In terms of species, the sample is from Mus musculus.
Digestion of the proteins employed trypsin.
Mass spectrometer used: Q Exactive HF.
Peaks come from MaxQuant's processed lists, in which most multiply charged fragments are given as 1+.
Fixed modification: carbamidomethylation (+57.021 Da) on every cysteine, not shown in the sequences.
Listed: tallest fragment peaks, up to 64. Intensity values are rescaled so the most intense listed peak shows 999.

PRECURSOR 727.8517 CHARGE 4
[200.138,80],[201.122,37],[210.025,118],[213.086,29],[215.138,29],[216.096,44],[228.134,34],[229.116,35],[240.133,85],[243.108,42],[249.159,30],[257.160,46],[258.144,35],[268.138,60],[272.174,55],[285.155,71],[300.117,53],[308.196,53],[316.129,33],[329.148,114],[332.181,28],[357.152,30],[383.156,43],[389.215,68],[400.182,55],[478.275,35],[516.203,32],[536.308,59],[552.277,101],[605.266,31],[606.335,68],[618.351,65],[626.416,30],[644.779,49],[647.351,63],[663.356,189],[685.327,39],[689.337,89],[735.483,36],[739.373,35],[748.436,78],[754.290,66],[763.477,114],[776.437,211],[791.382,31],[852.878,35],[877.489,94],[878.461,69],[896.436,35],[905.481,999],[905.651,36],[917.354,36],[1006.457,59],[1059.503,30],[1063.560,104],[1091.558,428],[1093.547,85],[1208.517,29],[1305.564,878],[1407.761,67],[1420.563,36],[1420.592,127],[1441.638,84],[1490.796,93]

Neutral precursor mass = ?
M = (m/z − 1.00728) × 4 = 2907.378 Da.

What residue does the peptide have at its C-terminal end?
K, lysine.

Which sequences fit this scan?
[Gln->pyro-Glu]-QRPIQGLEWIGNIDPSDSETHYNQK, 0.99

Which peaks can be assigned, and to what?
200.138 → int NI-CO
201.122 → int ID-CO
213.086 → int DP
228.134 → int NI
229.116 → int ID
243.108 → int NQ
257.160 → y2-H2O
258.144 → y2-NH3
268.138 → b2
285.155 → int IGN
300.117 → int DPS
316.129 → int EW
332.181 → b6++
389.215 → y3
400.182 → int GNID
478.275 → b4
552.277 → y4
606.335 → b5
644.779 → y11-NH3++
663.356 → b6
689.337 → y5
776.437 → b7
852.878 → y15++
877.489 → a8
905.481 → b8
1006.457 → y8
1063.560 → a9
1091.558 → b9
1208.517 → y10
1305.564 → y11
1420.592 → y12

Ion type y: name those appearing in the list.
y3, y4, y5, y8, y10, y11, y12 and y15.

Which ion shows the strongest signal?
The signal at m/z 905.481 corresponds to b8, namely the first 8 residues (QRPIQGLE), charge 1+.

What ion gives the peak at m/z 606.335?
Assignment for m/z 606.335: b5, i.e. the first 5 residues (QRPIQ), charge 1+.